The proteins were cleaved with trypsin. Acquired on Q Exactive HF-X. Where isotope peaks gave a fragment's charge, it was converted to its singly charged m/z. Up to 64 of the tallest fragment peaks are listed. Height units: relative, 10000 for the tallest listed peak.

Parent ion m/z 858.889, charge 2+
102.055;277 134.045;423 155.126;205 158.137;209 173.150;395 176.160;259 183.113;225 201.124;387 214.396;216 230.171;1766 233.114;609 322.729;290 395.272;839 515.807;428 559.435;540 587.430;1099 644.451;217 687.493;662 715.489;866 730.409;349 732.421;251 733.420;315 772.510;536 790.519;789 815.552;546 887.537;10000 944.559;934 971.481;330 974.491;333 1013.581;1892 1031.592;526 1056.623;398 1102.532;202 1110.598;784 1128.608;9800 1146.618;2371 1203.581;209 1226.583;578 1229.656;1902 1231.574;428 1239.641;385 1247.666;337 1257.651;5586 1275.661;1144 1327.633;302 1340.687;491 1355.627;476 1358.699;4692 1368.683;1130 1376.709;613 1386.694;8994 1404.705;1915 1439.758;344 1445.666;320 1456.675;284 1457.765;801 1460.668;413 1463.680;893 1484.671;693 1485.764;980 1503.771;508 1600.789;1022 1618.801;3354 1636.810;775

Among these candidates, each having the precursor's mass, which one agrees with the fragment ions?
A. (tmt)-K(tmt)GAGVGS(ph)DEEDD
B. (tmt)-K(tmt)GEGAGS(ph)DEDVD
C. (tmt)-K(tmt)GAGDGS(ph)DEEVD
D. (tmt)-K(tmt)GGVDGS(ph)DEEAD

Best fit: C
In terms of matched b and y ions, the counts are 5 for A, 5 for B, 11 for C and 3 for D.

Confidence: 99%
What each peak is: 102.055 [E immonium] | 134.045 [y1] | 230.171 [tag ion] | 233.114 [y2] | 559.435 [a1] | 587.430 [b1] | 644.451 [b2] | 687.493 [a3] | 715.489 [b3] | 772.510 [b4] | 887.537 [b5] | 944.559 [b6] | 1013.581 [b7-H3PO4] | 1128.608 [b8-H3PO4] | 1226.583 [b8] | 1257.651 [b9-H3PO4] | 1327.633 [a9] | 1355.627 [b9] | 1386.694 [b10-H3PO4] | 1456.675 [a10] | 1484.671 [b10] | 1485.764 [b11-H3PO4]